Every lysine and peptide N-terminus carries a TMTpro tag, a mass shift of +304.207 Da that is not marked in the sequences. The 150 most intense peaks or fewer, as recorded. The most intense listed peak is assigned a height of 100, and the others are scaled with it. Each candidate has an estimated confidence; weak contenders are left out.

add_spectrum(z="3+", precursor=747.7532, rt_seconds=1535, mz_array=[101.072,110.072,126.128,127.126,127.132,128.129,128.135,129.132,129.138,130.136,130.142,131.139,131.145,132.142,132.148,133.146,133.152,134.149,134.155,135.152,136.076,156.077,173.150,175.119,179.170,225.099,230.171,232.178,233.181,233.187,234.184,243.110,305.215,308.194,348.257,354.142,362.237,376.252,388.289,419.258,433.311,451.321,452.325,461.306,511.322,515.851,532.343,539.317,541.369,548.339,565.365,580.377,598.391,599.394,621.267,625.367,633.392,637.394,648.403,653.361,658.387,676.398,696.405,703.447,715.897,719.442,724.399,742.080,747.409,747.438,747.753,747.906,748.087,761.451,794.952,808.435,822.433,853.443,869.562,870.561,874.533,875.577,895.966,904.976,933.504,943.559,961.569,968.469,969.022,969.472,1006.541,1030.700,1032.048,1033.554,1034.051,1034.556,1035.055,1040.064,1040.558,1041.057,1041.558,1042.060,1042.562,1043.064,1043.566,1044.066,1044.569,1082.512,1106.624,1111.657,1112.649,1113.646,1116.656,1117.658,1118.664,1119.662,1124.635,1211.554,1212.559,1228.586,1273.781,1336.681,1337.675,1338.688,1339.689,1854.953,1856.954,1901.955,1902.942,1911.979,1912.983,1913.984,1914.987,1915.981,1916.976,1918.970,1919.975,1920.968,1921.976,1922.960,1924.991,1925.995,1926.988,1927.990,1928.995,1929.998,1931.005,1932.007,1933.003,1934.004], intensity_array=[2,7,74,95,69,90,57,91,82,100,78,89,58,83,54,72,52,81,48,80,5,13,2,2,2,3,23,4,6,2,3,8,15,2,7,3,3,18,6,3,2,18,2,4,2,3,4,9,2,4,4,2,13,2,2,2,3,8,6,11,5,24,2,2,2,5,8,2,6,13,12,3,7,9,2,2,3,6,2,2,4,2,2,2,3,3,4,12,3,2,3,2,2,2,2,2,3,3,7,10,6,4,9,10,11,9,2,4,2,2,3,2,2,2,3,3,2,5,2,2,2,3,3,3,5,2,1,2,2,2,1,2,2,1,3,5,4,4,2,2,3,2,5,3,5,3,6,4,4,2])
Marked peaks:
- y1+, 451.32
- y2+, 598.39
- y3+, 1030.70
- y3++, 515.85
- y4++, 580.38
- y5+, 1273.78
- y5++, 637.39
- y8++, 794.95
- y10++, 933.50
- b1+, 376.25
- b2+, 539.32
- b3+, 653.36
- b4+, 724.40
- b5+, 853.44
- b6+, 968.47
- b7+, 1082.51
- b8+, 1211.55
- b9++, 822.43
- b10++, 895.97
- y1-H2O+, 433.31
- a1+, 348.26
- a2+, 511.32
- a3+, 625.37
- a4+, 696.41
- precursor-NH3+++, 742.08
- precursor+++, 747.75
- NEK-H2O internal, 658.39
- NEK internal, 676.40
- immonium Y, 136.08
- tag ion, 305.22
- tag reporter, 126.13
- tag reporter, 127.13
- tag reporter, 127.13
- tag reporter, 128.13
- tag reporter, 128.14
- tag reporter, 129.13
- tag reporter, 129.14
- tag reporter, 130.14
- tag reporter, 130.14
- tag reporter, 131.14
- tag reporter, 131.15
- tag reporter, 132.14
- tag reporter, 132.15
- tag reporter, 133.15
- tag reporter, 133.15
- tag reporter, 134.15
- tag reporter, 134.16
- tag reporter, 135.15
- y1+ M+1, 452.33
- y2+ M+1, 599.39
- precursor+++ M+1, 748.09
- b6+ M+1, 969.47
- b8+ M+1, 1212.56
What it could be:
#1 AYNAEDNEKFK (confidence 99%)
Modified residues: only the fixed ones
Backbone bonds with an ion: 10 of 10
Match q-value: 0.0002
Source protein: CXXC motif containing zinc binding protein (Czib, Q8BHG2)
Position in protein: 85-95
Residues the ladder does not order: none

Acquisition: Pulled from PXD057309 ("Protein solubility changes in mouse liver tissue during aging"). Organism: Mus musculus. Conditions of this sample: run type: fraction series; material: liver; fraction: 40. Proteins were subjected to digestion with trypsin. Instrument used: Orbitrap Exploris 480. Fragmentation used: HCD.